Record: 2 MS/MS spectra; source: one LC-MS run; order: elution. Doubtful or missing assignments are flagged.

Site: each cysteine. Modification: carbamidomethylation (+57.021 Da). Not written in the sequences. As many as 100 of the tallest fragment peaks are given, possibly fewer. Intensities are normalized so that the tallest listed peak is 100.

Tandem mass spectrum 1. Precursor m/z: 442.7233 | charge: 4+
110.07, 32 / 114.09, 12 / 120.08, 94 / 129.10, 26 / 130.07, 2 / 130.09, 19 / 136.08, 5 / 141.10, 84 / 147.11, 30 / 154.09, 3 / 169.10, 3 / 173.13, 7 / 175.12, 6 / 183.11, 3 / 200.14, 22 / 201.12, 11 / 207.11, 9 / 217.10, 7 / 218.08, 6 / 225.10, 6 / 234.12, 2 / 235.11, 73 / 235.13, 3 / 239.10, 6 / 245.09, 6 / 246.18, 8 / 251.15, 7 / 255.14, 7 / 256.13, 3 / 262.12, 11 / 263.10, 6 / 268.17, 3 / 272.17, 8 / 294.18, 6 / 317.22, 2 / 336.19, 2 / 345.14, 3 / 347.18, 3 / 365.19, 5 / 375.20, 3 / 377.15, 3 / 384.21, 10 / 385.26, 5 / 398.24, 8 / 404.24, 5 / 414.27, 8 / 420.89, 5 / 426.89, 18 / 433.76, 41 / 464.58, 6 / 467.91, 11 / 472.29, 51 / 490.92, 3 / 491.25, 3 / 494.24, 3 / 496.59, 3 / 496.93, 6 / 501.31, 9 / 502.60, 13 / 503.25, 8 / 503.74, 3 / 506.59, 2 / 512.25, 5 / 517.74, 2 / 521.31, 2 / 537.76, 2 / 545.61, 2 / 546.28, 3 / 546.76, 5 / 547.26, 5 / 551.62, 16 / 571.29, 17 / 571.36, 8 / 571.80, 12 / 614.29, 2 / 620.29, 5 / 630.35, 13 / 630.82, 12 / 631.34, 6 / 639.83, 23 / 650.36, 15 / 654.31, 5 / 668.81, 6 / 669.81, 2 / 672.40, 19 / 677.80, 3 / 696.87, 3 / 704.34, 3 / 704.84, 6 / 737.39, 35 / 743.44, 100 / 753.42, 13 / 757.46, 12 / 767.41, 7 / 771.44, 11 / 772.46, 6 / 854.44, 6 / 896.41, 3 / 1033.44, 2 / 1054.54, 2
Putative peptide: NFN[Deamidated]IHSSISHESPAVK
Conf.: leaning
Next best: N[Deamidated]FNIHSSISHESPAVK (doubtful)
These differ only in where the modification sits.
Fragment ions, assuming the first: 110.07 -> H immonium, 120.08 -> F immonium, 129.10 -> y1-H2O, 130.09 -> y1-NH3, 147.11 -> y1, 234.12 -> a2, 245.09 -> b2-NH3, 246.18 -> y2, 251.15 -> y5++, 256.13 -> internal-SPA, 262.12 -> b2, 268.17 -> internal-PAV, 317.22 -> y3, 375.20 -> y7-H2O++, 377.15 -> b3, 384.21 -> y7++, 414.27 -> y4, 426.89 -> y12+++, 464.58 -> y13+++, 501.31 -> y5, 630.35 -> y6, 630.82 -> y12-H2O++, 639.83 -> y12++, 677.80 -> b12++, 767.41 -> y7, 854.44 -> y8

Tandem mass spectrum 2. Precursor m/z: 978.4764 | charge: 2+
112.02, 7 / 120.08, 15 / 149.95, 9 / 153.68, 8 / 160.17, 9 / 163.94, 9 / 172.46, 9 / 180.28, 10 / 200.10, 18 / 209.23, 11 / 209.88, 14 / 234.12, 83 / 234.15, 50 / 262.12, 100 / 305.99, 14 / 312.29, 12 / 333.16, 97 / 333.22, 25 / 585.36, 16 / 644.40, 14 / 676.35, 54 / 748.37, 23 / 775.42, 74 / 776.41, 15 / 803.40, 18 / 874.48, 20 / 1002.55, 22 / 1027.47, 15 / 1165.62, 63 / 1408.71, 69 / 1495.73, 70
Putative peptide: NFAQSN[Deamidated]QYQVVDDIVSK
Conf.: leaning
Next best: NFAQSNQ[Deamidated]YQVVDDIVSK (doubtful)
These differ only in where the modification sits.
Fragment ions, assuming the first: 120.08 -> F immonium, 200.10 -> internal-AQ, 234.12 -> a2, 234.15 -> y2, 262.12 -> b2, 333.16 -> b3, 333.22 -> y3, 676.35 -> y6, 748.37 -> y13++, 775.42 -> y7, 803.40 -> y14-H2O++, 874.48 -> y8, 1002.55 -> y9, 1165.62 -> y10, 1408.71 -> y12, 1495.73 -> y13

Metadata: Material from Homo sapiens was analysed. Protease for the digest: trypsin. Precursors were fragmented using HCD.